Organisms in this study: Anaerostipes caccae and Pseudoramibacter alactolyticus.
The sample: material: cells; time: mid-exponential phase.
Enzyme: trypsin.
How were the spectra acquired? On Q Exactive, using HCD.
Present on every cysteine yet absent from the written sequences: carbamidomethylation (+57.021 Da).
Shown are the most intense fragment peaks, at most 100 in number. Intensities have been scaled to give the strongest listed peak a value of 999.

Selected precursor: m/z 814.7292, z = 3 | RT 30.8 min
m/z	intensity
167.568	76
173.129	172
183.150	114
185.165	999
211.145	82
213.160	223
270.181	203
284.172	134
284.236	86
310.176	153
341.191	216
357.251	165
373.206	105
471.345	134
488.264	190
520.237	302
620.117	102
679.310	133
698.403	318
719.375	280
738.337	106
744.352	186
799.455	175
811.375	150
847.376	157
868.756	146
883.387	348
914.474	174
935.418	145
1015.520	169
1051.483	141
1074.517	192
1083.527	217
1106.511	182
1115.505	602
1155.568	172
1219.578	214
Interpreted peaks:
int(PI-CO) 183.150
a(2) 185.165
int(PI) 211.145
b(2) 213.160
b(3) 270.181
y(2) 284.172
y(3) 341.191
y(4) 488.264
y(6) 698.403
y(7) 799.455
y(8) 914.474
y(9) 1015.520
b(20)^2+ 1051.483
y(21)-H2O^2+ 1106.511
y(21)^2+ 1115.505
y(11) 1219.578
Putative peptide: VIGASEQSHSVQGM(ox)TDTPIFGHK (90%)
Modifications: oxidation on M14; Theoretical neutral mass: 2441.1645 Da; Precursor mass error: +0.5 ppm; Cleavages seen: 10 of 22; Protein: Inosose dehydratase (iolE, B0MFL3); Species: Anaerostipes caccae; Measured neutral mass: 2441.166 Da; Order not fixed by the main ion series: V1-I2, A4-Q12, G13-M14, P18-I19, H22-K23